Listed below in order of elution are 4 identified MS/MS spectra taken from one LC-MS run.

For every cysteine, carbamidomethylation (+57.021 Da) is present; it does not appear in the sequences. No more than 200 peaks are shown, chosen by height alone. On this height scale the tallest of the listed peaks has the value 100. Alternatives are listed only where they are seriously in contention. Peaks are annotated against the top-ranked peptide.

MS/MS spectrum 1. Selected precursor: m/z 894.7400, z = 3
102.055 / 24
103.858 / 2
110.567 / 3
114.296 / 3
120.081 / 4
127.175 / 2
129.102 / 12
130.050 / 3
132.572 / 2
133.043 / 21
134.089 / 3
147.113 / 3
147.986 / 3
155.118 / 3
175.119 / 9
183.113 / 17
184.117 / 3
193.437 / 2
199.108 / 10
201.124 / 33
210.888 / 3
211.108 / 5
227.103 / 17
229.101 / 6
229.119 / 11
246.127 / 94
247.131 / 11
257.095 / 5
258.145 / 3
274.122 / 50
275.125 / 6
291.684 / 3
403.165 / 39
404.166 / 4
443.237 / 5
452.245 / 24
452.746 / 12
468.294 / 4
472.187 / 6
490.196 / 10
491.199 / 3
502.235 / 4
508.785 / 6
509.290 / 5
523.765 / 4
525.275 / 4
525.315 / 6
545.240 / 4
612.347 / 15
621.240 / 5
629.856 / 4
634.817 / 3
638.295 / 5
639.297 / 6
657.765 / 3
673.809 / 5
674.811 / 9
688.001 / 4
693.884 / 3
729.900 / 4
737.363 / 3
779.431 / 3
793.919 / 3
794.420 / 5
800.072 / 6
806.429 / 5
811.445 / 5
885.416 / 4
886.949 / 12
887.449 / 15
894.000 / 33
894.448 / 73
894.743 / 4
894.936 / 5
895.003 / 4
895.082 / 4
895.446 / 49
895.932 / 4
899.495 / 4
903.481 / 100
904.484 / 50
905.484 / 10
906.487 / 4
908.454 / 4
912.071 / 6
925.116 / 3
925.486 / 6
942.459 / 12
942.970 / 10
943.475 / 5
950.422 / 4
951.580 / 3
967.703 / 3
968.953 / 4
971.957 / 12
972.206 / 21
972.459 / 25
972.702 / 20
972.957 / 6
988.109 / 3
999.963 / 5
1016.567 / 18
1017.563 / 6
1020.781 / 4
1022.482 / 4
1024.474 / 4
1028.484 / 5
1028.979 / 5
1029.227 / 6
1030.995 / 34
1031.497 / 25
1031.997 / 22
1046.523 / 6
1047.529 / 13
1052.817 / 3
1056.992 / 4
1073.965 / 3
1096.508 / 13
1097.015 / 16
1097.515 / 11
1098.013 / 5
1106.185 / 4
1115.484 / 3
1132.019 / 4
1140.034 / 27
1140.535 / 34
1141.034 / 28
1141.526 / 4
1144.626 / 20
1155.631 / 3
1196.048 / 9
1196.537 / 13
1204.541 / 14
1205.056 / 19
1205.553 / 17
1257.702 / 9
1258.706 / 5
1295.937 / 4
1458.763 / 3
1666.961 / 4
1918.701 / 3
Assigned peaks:
102.06 → Imm-E
133.04 → a(1)
175.12 → y(1)
246.13 → a(2)
247.13 → a(2) 13C
274.12 → b(2)
275.13 → b(2) 13C
403.17 → b(3)
404.17 → b(3) 13C
443.24 → y(9)-H2O++
452.25 → y(9)++
452.75 → y(9)++ 13C
468.29 → y(4)
472.19 → b(4)-H2O
490.20 → b(4)
491.20 → b(4) 13C
508.79 → y(10)++
509.29 → y(10)++ 13C
525.32 → y(5)
612.35 → y(6)
621.24 → b(5)
693.88 → y(13)++
793.92 → y(15)++
794.42 → y(15)++ 13C
806.43 → y(8)
886.95 → y(17)++
887.45 → y(17)++ 13C
903.48 → y(9)
904.48 → y(9) 13C
905.48 → y(9) 13C2
906.49 → y(9) 13C3
942.46 → y(18)-NH3++
1016.57 → y(10)
1017.56 → y(10) 13C
1022.48 → y(19)-NH3++
1031.00 → y(19)++
1031.50 → y(19)++ 13C
1032.00 → y(19)++ 13C2
1096.51 → y(20)++
1097.02 → y(20)++ 13C
1097.52 → y(20)++ 13C2
1098.01 → y(20)++ 13C3
1140.03 → y(21)++
1140.54 → y(21)++ 13C
1141.03 → y(21)++ 13C2
1141.53 → y(21)++ 13C3
1144.63 → y(11)
1196.05 → y(22)-NH3++
1257.70 → y(12)
1258.71 → y(12) 13C
ID: CLESMCQGEEAELQLPGHSGPPVR via the M+1 peak
Confidence: 90%
Mods: only the fixed ones; Chemical formula: C110H177N33O39S3; Source protein: FK506-binding protein-like (FKBPL, Q9UIM3); Order not shown by the fragments: C1-L2, C6-Q7, G8-E9, E10-A11, G17-H18, P21-V23

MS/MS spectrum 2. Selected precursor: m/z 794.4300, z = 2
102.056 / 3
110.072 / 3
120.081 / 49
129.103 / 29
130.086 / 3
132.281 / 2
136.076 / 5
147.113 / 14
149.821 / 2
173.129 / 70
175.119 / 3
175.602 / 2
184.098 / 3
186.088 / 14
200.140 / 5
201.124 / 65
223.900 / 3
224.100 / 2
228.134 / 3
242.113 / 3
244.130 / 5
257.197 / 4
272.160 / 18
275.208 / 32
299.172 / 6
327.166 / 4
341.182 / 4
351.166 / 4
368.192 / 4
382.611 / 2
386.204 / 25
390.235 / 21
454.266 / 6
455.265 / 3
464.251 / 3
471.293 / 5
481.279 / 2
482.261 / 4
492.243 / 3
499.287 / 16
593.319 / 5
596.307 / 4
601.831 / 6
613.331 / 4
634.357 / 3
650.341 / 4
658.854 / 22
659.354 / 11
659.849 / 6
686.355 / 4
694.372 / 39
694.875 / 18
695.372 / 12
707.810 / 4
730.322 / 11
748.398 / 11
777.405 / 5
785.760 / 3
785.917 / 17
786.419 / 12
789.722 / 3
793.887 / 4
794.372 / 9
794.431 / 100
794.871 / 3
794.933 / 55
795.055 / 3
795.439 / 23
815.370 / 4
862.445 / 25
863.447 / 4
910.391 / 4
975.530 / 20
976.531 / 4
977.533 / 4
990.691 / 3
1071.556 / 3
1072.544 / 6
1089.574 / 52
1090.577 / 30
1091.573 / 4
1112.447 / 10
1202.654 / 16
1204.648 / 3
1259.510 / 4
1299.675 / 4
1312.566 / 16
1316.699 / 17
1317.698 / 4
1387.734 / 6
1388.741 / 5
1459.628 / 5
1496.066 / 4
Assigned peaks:
129.10 → y(1)-H2O
130.09 → y(1)-NH3
147.11 → y(1)
173.13 → a(2)
186.09 → AN internal
200.14 → NL-CO internal
201.12 → b(2)
228.13 → NL internal
244.13 → DK internal
257.20 → y(2)-H2O
272.16 → b(3)
275.21 → y(2)
299.17 → LAN internal
368.19 → b(4)-H2O
386.20 → b(4)
390.24 → y(3)
471.29 → a(5)
481.28 → b(5)-H2O
482.26 → b(5)-NH3
499.29 → b(5)
593.32 → y(10)-NH3++
596.31 → b(6)-NH3
601.83 → y(10)++
613.33 → b(6)
634.36 → y(5)
650.34 → y(11)-NH3++
658.85 → y(11)++
659.35 → y(11)++ 13C
694.37 → y(12)++
694.88 → y(12)++ 13C
695.37 → y(12)++ 13C2
748.40 → y(6)
785.92 → prec-NH3++
786.42 → prec-NH3++ 13C
794.43 → prec++
794.93 → prec++ 13C
795.44 → prec++ 13C2
862.45 → y(7)
863.45 → y(7) 13C
975.53 → y(8)
976.53 → y(8) 13C
977.53 → y(8) 13C2
1071.56 → y(9)-H2O
1072.54 → y(9)-NH3
1089.57 → y(9)
1090.58 → y(9) 13C
1091.57 → y(9) 13C2
1202.65 → y(10)
1299.68 → y(11)-NH3
1316.70 → y(11)
1317.70 → y(11) 13C
1387.73 → y(12)
1388.74 → y(12) 13C
ID: SLANLNLNNMLDKK
Confidence: 99%
Mods: none; Chemical formula: C67H118N20O22S; Source protein: mRNA decay activator protein ZFP36L2 (ZFP36L2, P47974); Order not shown by the fragments: S1-L2, M10-L11

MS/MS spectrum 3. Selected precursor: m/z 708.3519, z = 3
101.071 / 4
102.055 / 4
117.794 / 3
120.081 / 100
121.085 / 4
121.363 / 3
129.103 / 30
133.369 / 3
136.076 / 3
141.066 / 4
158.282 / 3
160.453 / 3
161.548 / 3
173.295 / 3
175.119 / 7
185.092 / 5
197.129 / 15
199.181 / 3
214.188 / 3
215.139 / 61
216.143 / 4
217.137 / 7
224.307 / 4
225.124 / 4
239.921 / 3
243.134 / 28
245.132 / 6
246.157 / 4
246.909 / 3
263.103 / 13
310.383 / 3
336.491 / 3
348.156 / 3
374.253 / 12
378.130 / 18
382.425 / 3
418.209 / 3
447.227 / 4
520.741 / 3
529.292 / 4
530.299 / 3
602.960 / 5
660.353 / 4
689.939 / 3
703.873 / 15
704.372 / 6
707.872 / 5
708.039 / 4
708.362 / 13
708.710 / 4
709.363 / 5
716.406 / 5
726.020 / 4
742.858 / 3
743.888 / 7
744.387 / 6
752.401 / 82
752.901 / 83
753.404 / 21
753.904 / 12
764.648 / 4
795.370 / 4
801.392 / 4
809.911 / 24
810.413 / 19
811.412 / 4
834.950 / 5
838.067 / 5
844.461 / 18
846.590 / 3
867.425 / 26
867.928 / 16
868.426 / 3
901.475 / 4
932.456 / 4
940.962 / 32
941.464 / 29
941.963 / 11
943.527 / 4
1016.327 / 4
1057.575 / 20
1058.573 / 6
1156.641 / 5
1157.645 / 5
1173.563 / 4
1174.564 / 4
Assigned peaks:
101.07 → Imm-Q
102.06 → a(1)
120.08 → Imm-F
121.09 → Imm-F 13C
136.08 → Imm-Y
175.12 → y(1)
185.09 → PS internal
215.14 → a(2)
216.14 → a(2) 13C
225.12 → b(2)-H2O
243.13 → b(2)
246.16 → y(2)
263.10 → FD internal
348.16 → PSY internal
374.25 → y(3)
378.13 → FDD internal
447.23 → PSYV internal
529.29 → y(9)++
660.35 → y(11)++
703.87 → y(12)++
704.37 → y(12)++ 13C
716.41 → y(6)
743.89 → y(13)-NH3++
744.39 → y(13)-NH3++ 13C
752.40 → y(13)++
752.90 → y(13)++ 13C
753.40 → y(13)++ 13C2
753.90 → y(13)++ 13C3
801.39 → y(14)-NH3++
809.91 → y(14)++
810.41 → y(14)++ 13C
844.46 → y(7)
867.43 → y(15)++
867.93 → y(15)++ 13C
868.43 → y(15)++ 13C2
932.46 → y(16)-NH3++
940.96 → y(16)++
941.46 → y(16)++ 13C
941.96 → y(16)++ 13C2
943.53 → y(8)
1057.58 → y(9)
1058.57 → y(9) 13C
1156.64 → y(10)
1157.65 → y(10) 13C
ID: ELFDDPSYVNVQNLDKAR
Confidence: 99%
Mods: none; Chemical formula: C93H143N25O32; Source protein: SHC-transforming protein 1 (SHC1, P29353); Order not shown by the fragments: E1-L2, N13-D15

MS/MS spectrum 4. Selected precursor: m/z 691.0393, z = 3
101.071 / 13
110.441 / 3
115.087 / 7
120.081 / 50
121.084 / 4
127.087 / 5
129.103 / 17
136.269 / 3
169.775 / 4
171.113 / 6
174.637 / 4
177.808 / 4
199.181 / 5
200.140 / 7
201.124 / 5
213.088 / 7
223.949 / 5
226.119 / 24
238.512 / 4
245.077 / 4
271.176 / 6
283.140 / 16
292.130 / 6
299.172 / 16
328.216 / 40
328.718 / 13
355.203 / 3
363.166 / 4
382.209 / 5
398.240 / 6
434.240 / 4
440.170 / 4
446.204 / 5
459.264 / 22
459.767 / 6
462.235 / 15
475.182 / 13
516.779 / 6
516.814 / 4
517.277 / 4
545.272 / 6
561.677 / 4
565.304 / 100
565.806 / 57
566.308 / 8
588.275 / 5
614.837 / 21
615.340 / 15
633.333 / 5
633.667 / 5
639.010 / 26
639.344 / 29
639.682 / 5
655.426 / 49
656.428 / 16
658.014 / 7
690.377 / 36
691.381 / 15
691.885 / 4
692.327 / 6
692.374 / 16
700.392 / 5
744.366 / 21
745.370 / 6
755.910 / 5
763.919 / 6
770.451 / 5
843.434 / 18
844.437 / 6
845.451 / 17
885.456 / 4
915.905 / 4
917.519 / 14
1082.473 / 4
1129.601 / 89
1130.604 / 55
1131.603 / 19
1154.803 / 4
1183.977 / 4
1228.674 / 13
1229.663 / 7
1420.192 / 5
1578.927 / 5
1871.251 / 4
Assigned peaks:
101.07 → Imm-Q
120.08 → Imm-F
121.08 → Imm-F 13C
129.10 → a(2)
171.11 → AV internal
200.14 → AK internal
213.09 → PD internal
226.12 → PQ internal
271.18 → y(5)-NH3++
283.14 → GPQ internal
292.13 → QY internal
299.17 → QAV internal
328.22 → y(6)++
328.72 → y(6)++ 13C
363.17 → YQA internal
382.21 → b(4)
398.24 → QAVV internal
446.20 → GPQY internal
459.26 → y(8)++
459.77 → y(8)++ 13C
462.24 → YQAV internal
475.18 → PDFD internal
516.78 → y(9)++
517.28 → a(5)
545.27 → b(5)
565.30 → y(10)++
565.81 → y(10)++ 13C
566.31 → y(10)++ 13C2
588.28 → PQYQA internal
614.84 → y(11)++
615.34 → y(11)++ 13C
639.01 → y(17)+++
639.34 → y(17)+++ 13C
639.68 → y(17)+++ 13C2
655.43 → y(6)
656.43 → y(6) 13C
658.01 → y(18)+++
744.37 → b(7)
745.37 → b(7) 13C
763.92 → y(14)++
770.45 → y(7)
843.43 → b(8)
844.44 → b(8) 13C
845.45 → y(15)++
917.52 → y(8)
1129.60 → y(10)
1130.60 → y(10) 13C
1131.60 → y(10) 13C2
1228.67 → y(11)
ID: VGPQYQAVVPDFDPAKLAR
Confidence: 99%
Mods: none; Chemical formula: C95H147N25O27; Source protein: REST corepressor 1 (RCOR1, Q9UKL0); Order not shown by the fragments: P3-Q4, Q6-A7, P14-R19

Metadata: Organism(s): Homo sapiens. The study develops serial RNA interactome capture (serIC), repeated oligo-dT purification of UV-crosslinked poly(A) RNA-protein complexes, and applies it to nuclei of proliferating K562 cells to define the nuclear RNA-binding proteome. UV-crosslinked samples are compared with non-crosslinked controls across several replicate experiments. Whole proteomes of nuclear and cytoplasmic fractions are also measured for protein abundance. Recorded for this sample: strain: K562; material: cytoplasmic fraction; extract: total protein; method: nanoLC-MS/MS Q Exactive Plus, data-dependent. For digestion, trypsin was used. For these spectra the fragmentation method was HCD.